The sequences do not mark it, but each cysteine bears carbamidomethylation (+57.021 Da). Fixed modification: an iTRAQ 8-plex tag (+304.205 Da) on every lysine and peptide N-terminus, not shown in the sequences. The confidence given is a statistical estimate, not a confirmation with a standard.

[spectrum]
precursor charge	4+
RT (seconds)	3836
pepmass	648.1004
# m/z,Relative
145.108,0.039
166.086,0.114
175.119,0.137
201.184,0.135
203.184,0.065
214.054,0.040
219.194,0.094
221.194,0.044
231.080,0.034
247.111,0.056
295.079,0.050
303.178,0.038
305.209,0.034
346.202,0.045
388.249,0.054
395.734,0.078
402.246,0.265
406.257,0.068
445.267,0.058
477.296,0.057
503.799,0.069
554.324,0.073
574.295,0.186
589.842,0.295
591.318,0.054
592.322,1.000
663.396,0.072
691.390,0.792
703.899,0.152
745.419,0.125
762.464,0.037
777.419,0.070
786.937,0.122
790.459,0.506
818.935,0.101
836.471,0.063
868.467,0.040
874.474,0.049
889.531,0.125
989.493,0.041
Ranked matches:
#1 TADVVVM[Oxidation]M[Oxidation]LDATKGDVQR | 0.99
Formula: C95[13C]14H189N29[15N]2O36S2
Monoisotopic mass: 2588.3763 Da
Mass error: -1.5 ppm
Intensity explained: 77%
Bond coverage: 15 of 17
Precursor neutral mass: 2588.372 Da
Residues whose order the peaks leave open: L9-D10, G14-D15
Fragment assignments: 175.119: y1, 247.111: int(VM[Oxidation]), 295.079: int(M[Oxidation]M[Oxidation]), 303.178: y2, 305.209: cleaved tag, 402.246: y3, 406.257: b1, 477.296: b2, 503.799: y6 2+, 554.324: y7 2+, 574.295: y5, 589.842: y8 2+, 592.322: b3, 663.396: a4, 691.390: b4, 703.899: y10 2+, 745.419: y11-CH4SO 2+, 762.464: a5, 777.419: y11 2+, 790.459: b5, 889.531: b6

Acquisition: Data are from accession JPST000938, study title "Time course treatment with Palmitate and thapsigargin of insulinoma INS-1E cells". The sample was sourced from Rattus rattus. Sample conditions: material: INS-1E insulinoma cells; strain: INS-1E. Protease: trypsin. How were the spectra acquired? On LTQ Orbitrap Velos, using HCD.